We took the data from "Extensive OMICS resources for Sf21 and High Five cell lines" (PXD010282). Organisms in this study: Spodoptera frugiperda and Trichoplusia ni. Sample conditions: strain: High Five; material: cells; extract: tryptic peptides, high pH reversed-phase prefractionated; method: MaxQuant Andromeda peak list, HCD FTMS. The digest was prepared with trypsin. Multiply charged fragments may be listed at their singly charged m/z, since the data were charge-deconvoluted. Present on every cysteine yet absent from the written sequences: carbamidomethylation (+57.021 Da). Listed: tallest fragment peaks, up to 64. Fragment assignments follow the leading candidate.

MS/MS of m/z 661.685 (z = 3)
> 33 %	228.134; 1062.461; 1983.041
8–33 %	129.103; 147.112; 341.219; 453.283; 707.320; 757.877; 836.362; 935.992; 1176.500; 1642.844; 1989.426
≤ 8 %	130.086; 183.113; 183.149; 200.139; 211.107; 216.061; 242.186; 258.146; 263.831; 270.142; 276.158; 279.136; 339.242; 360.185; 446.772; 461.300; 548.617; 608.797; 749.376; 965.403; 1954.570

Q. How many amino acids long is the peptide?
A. 17 residues.

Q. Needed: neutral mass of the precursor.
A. A neutral mass of 1982.033 Da follows from (m/z − 1.00728) × 3.

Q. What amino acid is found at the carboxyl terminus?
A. Lysine (K).

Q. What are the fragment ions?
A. 147.112 y1; 276.158 y2; 707.320 y6; 836.362 y7; 965.403 y8; 1062.461 y9; 1176.500 y10; 757.877 y13^2+; 1642.844 y14; 228.134 b2; 341.219 b3; 461.300 b8^2+; 129.103 y1-H2O; 130.086 y1-NH3; 258.146 y2-H2O; 211.107 b2-NH3; 200.139 a2; 1983.041 precursor; 242.186 internal IK; 453.283 internal NIKP

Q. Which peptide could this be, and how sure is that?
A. LNIKPIKNPEENTSEEK (0.99)

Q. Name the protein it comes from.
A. Uncharacterized protein LOC113496067 (LOC113496067, A0A7E5VRR3, Trichoplusia ni), residues 1294 to 1310.

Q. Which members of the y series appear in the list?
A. y1, y2, y6, y7, y8, y9, y10, y13 and y14.

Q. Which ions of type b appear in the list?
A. b2, b3 and b8.

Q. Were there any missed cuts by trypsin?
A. 1 found, after K7.